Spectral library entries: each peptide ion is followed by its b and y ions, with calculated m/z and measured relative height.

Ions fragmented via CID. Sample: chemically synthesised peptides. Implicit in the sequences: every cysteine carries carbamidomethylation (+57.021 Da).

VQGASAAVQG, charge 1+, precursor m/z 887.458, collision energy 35
445.241; 20 [y5]
514.262; 80 [b6]
532.273; 30 [y6]
585.299; 290 [b7]
603.310; 20 [y7]
660.331; 110 [y8]
684.367; 1000 [b8]
812.426; 710 [b9]

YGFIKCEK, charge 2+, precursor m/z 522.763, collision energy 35
221.092; 170 [b2]
276.155; 20 [y2]
339.186; 50 [y5++]
368.160; 450 [b3]
412.720; 810 [y6++]
436.186; 420 [y3]
441.231; 1000 [y7++]
481.245; 80 [b4]
564.281; 780 [y4]
609.340; 20 [b5]
677.365; 680 [y5]
769.370; 40 [b6]
824.433; 250 [y6]
881.455; 230 [y7]
898.413; 220 [b7]

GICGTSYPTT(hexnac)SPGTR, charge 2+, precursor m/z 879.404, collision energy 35
331.143; 50 [b3]
333.188; 10 [y3]
388.165; 20 [b4]
430.241; 400 [y4]
461.727; 40 [y7++]
489.213; 60 [b5]
517.273; 280 [y5]
576.245; 130 [b6]
685.825; 70 [y11++]
714.336; 30 [y12++]
739.308; 640 [b7]
794.351; 190 [y13++]
821.400; 10 [y6]
836.361; 30 [b8]
850.893; 30 [y14++]
922.448; 20 [y7]
937.408; 50 [b9]
1019.500; 1000 [y8]
1182.564; 310 [y9]
1241.535; 20 [b10]
1269.596; 170 [y10]
1328.568; 20 [b11]
1370.643; 10 [y11]
1427.665; 40 [y12]

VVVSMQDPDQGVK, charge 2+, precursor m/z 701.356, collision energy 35
199.144; 20 [b2]
298.213; 120 [b3]
303.203; 110 [y3]
385.245; 60 [b4]
431.261; 90 [y4]
443.717; 40 [y8++]
509.237; 70 [y9++]
516.285; 210 [b5]
546.288; 30 [y5]
552.753; 60 [y10++]
602.287; 1000 [y11++]
643.341; 670 [y6]
644.344; 460 [b6]
651.822; 40 [y12++]
758.368; 700 [y7]
759.371; 470 [b7]
856.423; 10 [b8]
886.427; 730 [y8]
971.450; 70 [b9]
1017.467; 290 [y9]
1099.509; 140 [b10]
1104.499; 690 [y10]
1156.530; 40 [b11]
1203.567; 280 [y11]
1255.599; 460 [b12]

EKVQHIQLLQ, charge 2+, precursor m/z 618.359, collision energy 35
258.145; 62 [b2]
260.160; 594 [y2]
311.669; 16 [b5++]
357.213; 94 [b3]
368.211; 31 [b6++]
373.245; 78 [y3]
376.227; 31 [y6++]
432.240; 47 [b7++]
440.256; 31 [y7++]
485.272; 78 [b4]
488.782; 156 [b8++]
489.790; 156 [y8++]
501.303; 266 [y4]
545.324; 1000 [b9++]
553.838; 344 [y9++]
735.415; 391 [b6]
751.446; 234 [y6]
863.473; 391 [b7]
879.505; 47 [y7]
976.557; 219 [b8]
978.573; 109 [y8]
1089.641; 453 [b9]
1106.668; 62 [y9]

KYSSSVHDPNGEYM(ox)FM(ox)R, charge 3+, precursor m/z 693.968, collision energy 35
292.166; 38 [b2]
390.164; 26 [y5++]
395.198; 51 [b7++]
452.712; 308 [b8++]
469.223; 77 [y3]
501.238; 38 [b9++]
540.218; 13 [y8++]
553.262; 13 [b5]
558.259; 128 [b10++]
588.744; 820 [y9++]
616.258; 90 [y4]
646.258; 128 [y10++]
651.291; 256 [b12++]
652.330; 128 [b6]
714.787; 128 [y11++]
732.823; 51 [b13++]
764.321; 26 [y12++]
779.321; 128 [y5]
789.389; 115 [b7]
806.341; 26 [b14++]
807.837; 38 [y13++]
851.353; 64 [y14++]
894.869; 461 [y15++]
904.416; 461 [b8]
908.364; 51 [y6]
953.393; 38 [b16++]
965.386; 128 [y7]
976.401; 1000 [y16++]
1079.428; 38 [y8]
1176.481; 205 [y9]
1291.508; 64 [y10]